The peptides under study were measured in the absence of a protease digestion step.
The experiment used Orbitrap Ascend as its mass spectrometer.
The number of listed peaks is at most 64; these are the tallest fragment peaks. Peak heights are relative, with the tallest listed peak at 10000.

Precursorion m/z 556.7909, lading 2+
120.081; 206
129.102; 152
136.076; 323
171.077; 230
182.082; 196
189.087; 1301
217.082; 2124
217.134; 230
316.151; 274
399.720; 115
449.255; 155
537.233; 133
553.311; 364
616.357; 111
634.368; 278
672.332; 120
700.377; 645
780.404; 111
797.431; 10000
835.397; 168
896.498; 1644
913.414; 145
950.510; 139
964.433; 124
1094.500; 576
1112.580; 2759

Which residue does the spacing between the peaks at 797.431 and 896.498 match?
Spacing 99.067 -> valine (V), residue mass 99.068.

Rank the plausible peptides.
SEVPFSKRY
Estimated probability: 0.99
Other contenders: none in contention

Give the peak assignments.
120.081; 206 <imm(F)>
129.102; 152 <?>
136.076; 323 <imm(Y)>
171.077; 230 <?>
182.082; 196 <y1>
189.087; 1301 <a2>
217.082; 2124 <b2>
217.134; 230 <?>
316.151; 274 <b3>
399.720; 115 <?>
449.255; 155 <y3-NH3>
537.233; 133 <?>
553.311; 364 <y4>
616.357; 111 <int. PFSKR>
634.368; 278 <?>
672.332; 120 <?>
700.377; 645 <y5>
780.404; 111 <y6-NH3>
797.431; 10000 <y6>
835.397; 168 <?>
896.498; 1644 <y7>
913.414; 145 <?>
950.510; 139 <?>
964.433; 124 <?>
1094.500; 576 <?>
1112.580; 2759 <parent>

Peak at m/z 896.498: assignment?
Ion: y7. m/z: 896.498. Corresponds to the last 7 residues (VPFSKRY), charge 1+.

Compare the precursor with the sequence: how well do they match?
We calculate m/z 556.7904, so the error is +0.9 ppm.

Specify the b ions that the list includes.
b2 and b3.

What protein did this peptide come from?
Large ribosomal subunit protein eL22 (RPL22, P35268), residues 74 to 82.